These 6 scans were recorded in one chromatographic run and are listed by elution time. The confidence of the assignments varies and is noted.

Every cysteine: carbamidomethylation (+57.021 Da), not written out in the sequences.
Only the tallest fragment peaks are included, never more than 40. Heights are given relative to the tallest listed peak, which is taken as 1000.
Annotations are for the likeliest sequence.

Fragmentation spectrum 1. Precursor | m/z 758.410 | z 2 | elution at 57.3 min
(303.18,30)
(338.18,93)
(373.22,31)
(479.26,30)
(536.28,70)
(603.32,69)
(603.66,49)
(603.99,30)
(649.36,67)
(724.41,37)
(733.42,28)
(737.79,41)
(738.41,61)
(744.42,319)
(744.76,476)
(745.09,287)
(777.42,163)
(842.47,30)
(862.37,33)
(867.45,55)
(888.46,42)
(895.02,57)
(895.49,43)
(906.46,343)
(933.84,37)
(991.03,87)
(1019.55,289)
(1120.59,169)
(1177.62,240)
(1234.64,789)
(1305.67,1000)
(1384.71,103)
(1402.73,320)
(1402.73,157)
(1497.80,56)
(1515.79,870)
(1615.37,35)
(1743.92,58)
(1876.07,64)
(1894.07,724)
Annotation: y3 at 373.22 | y4 at 536.28 | y5 at 649.36 | y6 at 777.42 | y7 at 906.46 | y8 at 1019.55 | y9 at 1120.59 | y10 at 1177.62 | y11 at 1234.64 | y12 at 1305.67 | y13 at 1402.73 | b9 at 867.45 | y7-H2O at 888.46 | y13-H2O at 1384.71 | b6-H2O at 479.26
Candidate: LPAGGTIEQIYTPR
Conf.: high, 99%
Molecular formula: C68H110N18O21
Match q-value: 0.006
Peptide ends: one end was not made by the enzyme

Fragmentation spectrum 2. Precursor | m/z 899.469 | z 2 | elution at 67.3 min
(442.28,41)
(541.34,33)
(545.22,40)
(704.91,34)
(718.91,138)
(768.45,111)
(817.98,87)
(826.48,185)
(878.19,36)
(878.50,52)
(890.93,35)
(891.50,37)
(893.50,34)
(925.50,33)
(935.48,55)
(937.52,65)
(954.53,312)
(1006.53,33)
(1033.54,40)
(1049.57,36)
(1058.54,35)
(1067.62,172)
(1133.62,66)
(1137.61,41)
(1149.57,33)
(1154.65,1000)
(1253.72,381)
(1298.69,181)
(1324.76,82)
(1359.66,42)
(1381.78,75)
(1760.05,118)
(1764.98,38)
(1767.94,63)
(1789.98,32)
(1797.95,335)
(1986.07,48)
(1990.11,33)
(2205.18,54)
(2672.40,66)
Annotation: y4 at 442.28 | y8 at 826.48 | y9 at 954.53 | y10 at 1067.62 | y11 at 1154.65 | y12 at 1253.72 | y13 at 1324.76 | y14 at 1381.78 | b6 at 545.22 | y9-NH3 at 937.52
Candidate: DVSN[Deamidated]GAVSIQGEVVGPLR
Conf.: fairly high, 90%
Molecular formula: C76H128N22O28

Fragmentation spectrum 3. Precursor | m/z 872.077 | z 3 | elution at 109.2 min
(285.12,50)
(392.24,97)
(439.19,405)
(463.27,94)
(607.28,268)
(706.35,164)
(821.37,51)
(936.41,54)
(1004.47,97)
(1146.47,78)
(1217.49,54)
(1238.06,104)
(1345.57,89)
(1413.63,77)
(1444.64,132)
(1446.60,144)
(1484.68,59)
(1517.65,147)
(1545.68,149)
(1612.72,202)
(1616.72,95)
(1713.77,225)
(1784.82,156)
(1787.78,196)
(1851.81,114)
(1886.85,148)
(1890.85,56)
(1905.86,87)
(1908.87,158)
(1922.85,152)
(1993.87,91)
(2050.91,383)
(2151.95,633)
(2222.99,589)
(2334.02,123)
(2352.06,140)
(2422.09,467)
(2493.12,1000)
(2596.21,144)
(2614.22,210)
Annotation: p at 2614.22
Candidate: LWCM[Oxidation]QFDSHSSSNRMTLLRTK
Conf.: very low, 25%

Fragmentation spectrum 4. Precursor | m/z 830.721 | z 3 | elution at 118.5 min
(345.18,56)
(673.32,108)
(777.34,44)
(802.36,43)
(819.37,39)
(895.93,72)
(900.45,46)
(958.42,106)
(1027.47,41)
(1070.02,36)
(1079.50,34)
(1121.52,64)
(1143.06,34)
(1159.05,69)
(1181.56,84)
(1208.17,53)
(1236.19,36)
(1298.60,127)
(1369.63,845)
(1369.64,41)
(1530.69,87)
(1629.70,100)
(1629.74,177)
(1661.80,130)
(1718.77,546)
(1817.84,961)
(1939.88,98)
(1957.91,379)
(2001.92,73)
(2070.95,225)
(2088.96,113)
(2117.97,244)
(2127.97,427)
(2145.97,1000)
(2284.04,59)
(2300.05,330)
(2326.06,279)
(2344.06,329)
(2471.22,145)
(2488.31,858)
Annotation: y3 at 345.18 | y7 at 673.32 | y11 at 1121.52 | b10 at 958.42 | b14 at 1298.60 | b15 at 1369.63 | b18 at 1718.77 | b19 at 1817.84 | b21 at 2001.92 | b22 at 2088.96 | b23 at 2145.97 | b25 at 2344.06 | y17-H2O at 1629.74 | y24-H2O at 2284.04 | b22-H2O at 2070.95 | b23-H2O at 2127.97 | b25-H2O at 2326.06 | a23 at 2117.97
Candidate: TSPAGSARDDTPAAAPHDVPSSGPTQ
Conf.: fairly high, 90%
Molecular formula: C102H160N32O41
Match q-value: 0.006
Peptide ends: one end was not made by the enzyme

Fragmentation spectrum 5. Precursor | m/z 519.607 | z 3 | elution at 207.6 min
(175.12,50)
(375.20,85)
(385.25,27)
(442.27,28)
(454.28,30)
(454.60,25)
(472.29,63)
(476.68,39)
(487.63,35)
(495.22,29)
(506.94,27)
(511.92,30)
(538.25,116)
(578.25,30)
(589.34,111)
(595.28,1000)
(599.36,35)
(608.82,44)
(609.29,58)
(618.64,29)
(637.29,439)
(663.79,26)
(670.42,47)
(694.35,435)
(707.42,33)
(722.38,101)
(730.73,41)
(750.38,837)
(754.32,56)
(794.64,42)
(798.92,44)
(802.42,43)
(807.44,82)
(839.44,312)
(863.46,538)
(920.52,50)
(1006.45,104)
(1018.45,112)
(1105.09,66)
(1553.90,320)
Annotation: y1 at 175.12 | y3 at 375.20 | y5 at 595.28 | y6 at 694.35 | y7 at 807.44 | y8 at 920.52 | b6 at 637.29 | b7 at 750.38 | b8 at 863.46 | a7 at 722.38
Candidate: N[Deamidated]LDHGVLLVGYAER
Conf.: fairly high, 85%
Molecular formula: C69H109N19O22

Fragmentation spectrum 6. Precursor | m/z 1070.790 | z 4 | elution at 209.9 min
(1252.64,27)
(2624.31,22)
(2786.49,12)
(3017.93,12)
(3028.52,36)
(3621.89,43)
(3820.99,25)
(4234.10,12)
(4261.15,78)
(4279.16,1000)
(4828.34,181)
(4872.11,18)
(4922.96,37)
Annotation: nothing assigned
Candidate: not identified

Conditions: Species sampled: Physcomitrium patens. The digestion used trypsin. Spectra were acquired on LTQ Orbitrap Velos.